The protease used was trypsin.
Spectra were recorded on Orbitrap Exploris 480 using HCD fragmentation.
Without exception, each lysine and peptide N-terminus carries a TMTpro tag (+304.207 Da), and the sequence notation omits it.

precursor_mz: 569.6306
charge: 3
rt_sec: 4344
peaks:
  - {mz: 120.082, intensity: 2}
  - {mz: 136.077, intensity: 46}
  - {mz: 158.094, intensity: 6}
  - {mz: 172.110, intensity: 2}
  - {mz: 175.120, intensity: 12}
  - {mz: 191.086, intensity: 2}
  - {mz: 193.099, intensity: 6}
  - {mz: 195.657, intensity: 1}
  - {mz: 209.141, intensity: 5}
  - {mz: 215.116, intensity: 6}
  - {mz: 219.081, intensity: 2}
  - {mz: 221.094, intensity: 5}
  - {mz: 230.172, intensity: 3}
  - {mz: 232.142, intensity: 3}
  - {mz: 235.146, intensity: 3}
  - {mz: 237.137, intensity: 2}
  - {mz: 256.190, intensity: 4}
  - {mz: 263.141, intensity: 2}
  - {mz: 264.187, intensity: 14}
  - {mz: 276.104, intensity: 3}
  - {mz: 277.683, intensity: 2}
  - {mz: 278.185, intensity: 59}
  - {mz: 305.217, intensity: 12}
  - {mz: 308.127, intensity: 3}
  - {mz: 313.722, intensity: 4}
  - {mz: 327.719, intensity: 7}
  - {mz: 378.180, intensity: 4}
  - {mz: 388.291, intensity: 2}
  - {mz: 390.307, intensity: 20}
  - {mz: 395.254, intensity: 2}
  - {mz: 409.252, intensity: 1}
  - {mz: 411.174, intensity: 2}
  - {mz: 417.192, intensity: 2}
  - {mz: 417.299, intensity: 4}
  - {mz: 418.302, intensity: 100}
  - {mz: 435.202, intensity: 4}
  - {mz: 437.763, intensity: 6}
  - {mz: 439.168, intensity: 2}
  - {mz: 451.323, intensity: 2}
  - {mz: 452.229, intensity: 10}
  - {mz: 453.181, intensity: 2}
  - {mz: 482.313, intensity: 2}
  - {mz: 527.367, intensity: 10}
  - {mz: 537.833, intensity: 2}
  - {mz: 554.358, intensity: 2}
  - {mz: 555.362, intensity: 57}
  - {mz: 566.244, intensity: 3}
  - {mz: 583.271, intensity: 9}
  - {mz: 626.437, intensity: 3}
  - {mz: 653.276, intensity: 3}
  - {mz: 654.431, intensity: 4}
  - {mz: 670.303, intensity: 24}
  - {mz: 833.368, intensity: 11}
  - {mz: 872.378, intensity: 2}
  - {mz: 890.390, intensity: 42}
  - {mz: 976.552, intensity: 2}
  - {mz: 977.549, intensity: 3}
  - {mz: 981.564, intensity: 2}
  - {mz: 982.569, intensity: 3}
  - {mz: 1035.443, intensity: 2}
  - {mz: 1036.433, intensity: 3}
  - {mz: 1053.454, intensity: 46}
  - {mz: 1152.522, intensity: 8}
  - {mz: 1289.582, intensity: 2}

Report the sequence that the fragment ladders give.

Precursor record: m/z 569.6306 | charge 3+ | neutral mass 1705.870 Da.

y ladder from the C-terminus, baseline water + proton = 19.018:
y1 175.120: +156.102 = R
y2 232.142: +57.022 = G
y4 452.229: +220.087 = a gap consistent with G + Y
y5 583.271: +131.042 = M
y6 670.303: +87.032 = S
y7 833.368: +163.065 = Y
y8 890.390: +57.022 = G
y9 1053.454: +163.064 = Y
y10 1152.522: +99.068 = V
y11 1289.582: +137.060 = H
The gap from the last y ion to the whole peptide (MH+) is 417.30, which corresponds to L/I with the terminal +304.21

b-ion ladder, read starting at the N-terminus, from a single proton (1.007):
b1 418.302: +417.295 = L/I with the terminal +304.21
b2 555.362: +137.060 = H
b3 654.431: +99.069 = V

The steps fix LHVYGYSM<gap 220.087>GR, where a mass stands for residues that they leave open. Any L could be I.

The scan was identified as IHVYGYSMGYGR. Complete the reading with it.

The gap of 220.087 is GY, calculated 220.085.
Total: 1705.857 Da calculated, 1705.870 Da from the precursor.

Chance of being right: 99%
Fragment matches:
136.077,imm. Y
158.094,y1-NH3
175.120,y1
191.086,int(SM-CO)
193.099,int(YG-CO)
209.141,int(HV-CO)
215.116,y2-NH3
219.081,int(SM)
221.094,int(YG)
232.142,y2
235.146,int(VY-CO)
237.137,int(HV)
263.141,int(VY)
276.104,int(SMG)
278.185,b2²⁺
305.217,tag ion
308.127,int(GYS)
327.719,b3²⁺
378.180,y3-NH3
390.307,a1
409.252,b4²⁺
417.192,y7²⁺
418.302,b1
435.202,y4-NH3
437.763,b5²⁺
439.168,int(GYSM)
452.229,y4
527.367,a2
555.362,b2
566.244,y5-NH3
583.271,y5
626.437,a3
653.276,y6-NH3
654.431,b3
670.303,y6
833.368,y7
872.378,y8-H2O
890.390,y8
1035.443,y9-H2O
1036.433,y9-NH3
1053.454,y9
1152.522,y10
1289.582,y11